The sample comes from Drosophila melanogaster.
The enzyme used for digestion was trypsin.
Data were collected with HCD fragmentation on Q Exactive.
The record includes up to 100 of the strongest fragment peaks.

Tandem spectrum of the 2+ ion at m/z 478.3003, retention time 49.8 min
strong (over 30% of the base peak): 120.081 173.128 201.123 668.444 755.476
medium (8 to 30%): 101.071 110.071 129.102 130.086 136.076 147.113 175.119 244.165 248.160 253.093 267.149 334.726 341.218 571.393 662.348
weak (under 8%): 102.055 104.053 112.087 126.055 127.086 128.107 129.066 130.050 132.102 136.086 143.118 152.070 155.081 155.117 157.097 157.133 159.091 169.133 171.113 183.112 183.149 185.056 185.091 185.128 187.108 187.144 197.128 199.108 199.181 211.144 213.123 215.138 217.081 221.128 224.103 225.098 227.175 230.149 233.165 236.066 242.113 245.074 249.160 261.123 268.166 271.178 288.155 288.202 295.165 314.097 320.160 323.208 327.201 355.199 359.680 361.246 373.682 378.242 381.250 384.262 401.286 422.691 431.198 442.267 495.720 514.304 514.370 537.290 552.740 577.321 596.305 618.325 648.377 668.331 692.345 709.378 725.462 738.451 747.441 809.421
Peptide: TVSPGLILR
Certainty: 99%
PTMs: none
Calculated monoisotopic mass: 954.5862 Da
Intensity explained: 48%
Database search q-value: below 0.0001
Order taken from the database: T1-V2
What each peak is: imm R-NH3 (112.09), PG-CO internal (127.09), GL-CO internal (143.12), PG internal (155.08), SP-CO internal (157.10), GL internal (171.11), a2 (173.13), y1 (175.12), b2-H2O (183.11), SP internal (185.09), VS internal (187.11), LI-CO internal (199.18), b2 (201.12), SPG-H2O internal (224.10), LI internal (227.18), SPG internal (242.11), PGL internal (268.17), y2-NH3 (271.18), b3 (288.16), y2 (288.20), y6^2 (334.73), SPGL internal (355.20), y7^2 (378.24), PGLI internal (381.25), y3-NH3 (384.26), y3 (401.29), y4 (514.37), y5 (571.39), y6 (668.44), y7-NH3 (738.45), y7 (755.48)